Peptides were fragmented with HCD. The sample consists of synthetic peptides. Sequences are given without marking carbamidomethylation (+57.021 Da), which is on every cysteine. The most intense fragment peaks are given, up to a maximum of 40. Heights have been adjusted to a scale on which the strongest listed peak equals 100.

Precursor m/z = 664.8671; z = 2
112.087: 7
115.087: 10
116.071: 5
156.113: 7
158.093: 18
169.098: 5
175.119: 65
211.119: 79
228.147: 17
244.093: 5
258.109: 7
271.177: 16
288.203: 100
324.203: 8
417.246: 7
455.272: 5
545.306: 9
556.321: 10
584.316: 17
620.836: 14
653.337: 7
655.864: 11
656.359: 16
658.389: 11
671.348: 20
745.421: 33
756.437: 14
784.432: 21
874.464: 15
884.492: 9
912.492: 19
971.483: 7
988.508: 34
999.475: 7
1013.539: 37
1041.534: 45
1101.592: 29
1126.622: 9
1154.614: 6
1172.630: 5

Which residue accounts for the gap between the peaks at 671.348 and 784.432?
Measured gap 113.084 versus residue mass 113.084: a match to leucine or isoleucine (L/I).

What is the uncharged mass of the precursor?
Applying (m/z − 1.00728) × 2 yields 1327.720 Da.

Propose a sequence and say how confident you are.
ARINESLQELR
Est. probability: 99%
Lower-ranked matches: n/a

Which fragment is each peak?
112.09  imm R-NH3
158.09  y1-NH3
175.12  y1
211.12  b2-NH3
228.15  b2
244.09  internal NE
258.11  internal QE
271.18  y2-NH3
288.20  y2
324.20  b3-NH3
417.25  y3
455.27  b4
545.31  y4
556.32  a5
584.32  b5
620.84  y10-NH3 2+
653.34  b6-H2O
655.86  precursor-H2O 2+
656.36  precursor-NH3 2+
658.39  y5
671.35  b6
745.42  y6
756.44  a7
784.43  b7
874.46  y7
884.49  a8
912.49  b8
971.48  y8-NH3
988.51  y8
1013.54  a9
1041.53  b9
1101.59  y9
1126.62  a10
1154.61  b10

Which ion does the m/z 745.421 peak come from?
The peak at m/z 745.421 belongs to y6, i.e. the last 6 residues (SLQELR), charge 1+.